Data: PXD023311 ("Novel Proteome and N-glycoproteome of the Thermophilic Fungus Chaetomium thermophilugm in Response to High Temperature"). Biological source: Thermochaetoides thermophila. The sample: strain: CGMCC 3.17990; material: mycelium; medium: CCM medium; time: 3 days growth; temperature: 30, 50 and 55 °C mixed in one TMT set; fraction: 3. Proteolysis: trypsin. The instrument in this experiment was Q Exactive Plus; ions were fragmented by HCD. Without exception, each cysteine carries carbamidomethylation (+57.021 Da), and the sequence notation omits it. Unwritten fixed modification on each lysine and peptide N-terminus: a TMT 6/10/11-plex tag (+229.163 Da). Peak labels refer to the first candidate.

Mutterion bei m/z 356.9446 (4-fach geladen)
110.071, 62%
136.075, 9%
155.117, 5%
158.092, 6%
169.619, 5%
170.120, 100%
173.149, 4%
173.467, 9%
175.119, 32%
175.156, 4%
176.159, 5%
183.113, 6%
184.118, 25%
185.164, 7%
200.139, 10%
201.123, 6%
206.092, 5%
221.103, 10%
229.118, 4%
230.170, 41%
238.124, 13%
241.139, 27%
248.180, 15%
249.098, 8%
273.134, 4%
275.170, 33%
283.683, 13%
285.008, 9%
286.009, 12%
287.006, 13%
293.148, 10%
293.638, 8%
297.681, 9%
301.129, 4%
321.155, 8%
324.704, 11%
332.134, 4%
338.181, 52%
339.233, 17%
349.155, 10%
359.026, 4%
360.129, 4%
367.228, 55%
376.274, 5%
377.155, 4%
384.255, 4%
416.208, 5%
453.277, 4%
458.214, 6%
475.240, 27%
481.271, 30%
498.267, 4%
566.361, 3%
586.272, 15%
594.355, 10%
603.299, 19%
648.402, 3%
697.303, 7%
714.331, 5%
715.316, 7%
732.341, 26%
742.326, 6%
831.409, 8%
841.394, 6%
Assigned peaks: {"175.12": "y(1)", "338.18": "y(2)", "475.24": "y(3)", "238.12": "y(3)++", "603.30": "y(4)", "732.34": "y(5)", "831.41": "y(6)", "416.21": "y(6)++", "367.23": "b(1)", "184.12": "b(1)++", "481.27": "b(2)", "241.14": "b(2)++", "594.36": "b(3)", "297.68": "b(3)++", "158.09": "y(1)-NH3", "321.16": "y(2)-NH3", "458.21": "y(3)-NH3", "586.27": "y(4)-NH3", "293.64": "y(4)-NH3++", "714.33": "y(5)-H2O", "715.32": "y(5)-NH3", "339.23": "a(1)", "453.28": "a(2)", "566.36": "a(3)", "201.12": "internal-VE-CO", "229.12": "internal-VE", "273.13": "internal-HY-CO", "301.13": "internal-HY", "110.07": "Imm-H", "136.08": "Imm-Y", "230.17": "intact tag"}
Shortlist:
* HNLVEQHYR (almost certain, 99%)
Chemical formula: C60[13C]4H98N19[15N]O17 | Theoretical neutral mass: 1423.7523 Da | Explained intensity: 61% | Protein match: BHLH domain-containing protein (CTHT_0035840, G0S719) | Protein positions: 115-123 | Taxon: Chaetomium thermophilum | Neutral mass: 1423.749 Da